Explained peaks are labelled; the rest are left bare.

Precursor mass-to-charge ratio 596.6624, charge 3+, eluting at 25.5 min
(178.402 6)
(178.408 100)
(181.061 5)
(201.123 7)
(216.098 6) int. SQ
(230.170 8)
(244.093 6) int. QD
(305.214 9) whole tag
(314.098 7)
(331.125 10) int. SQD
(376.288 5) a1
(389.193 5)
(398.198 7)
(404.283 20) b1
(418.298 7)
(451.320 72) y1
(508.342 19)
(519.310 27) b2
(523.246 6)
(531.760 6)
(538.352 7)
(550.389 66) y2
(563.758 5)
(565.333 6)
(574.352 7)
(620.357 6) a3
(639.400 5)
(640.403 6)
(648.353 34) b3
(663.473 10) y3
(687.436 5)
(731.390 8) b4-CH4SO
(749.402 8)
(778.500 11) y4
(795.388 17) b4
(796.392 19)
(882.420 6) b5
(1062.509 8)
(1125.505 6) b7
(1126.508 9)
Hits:
1) [TMTpro]-VDEM[Oxidation]SQDIVK[TMTpro] (99%)
Error: +1.2 ppm; Matched intensity: 54%; Backbone bonds with an ion: 9 of 9; Taxon: Homo sapiens; Observed mass: 1786.965 Da

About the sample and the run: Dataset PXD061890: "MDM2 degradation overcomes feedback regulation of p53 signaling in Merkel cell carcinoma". Species: Homo sapiens. Digestion of the proteins employed trypsin. Run on Orbitrap Fusion Lumos, fragmented with HCD.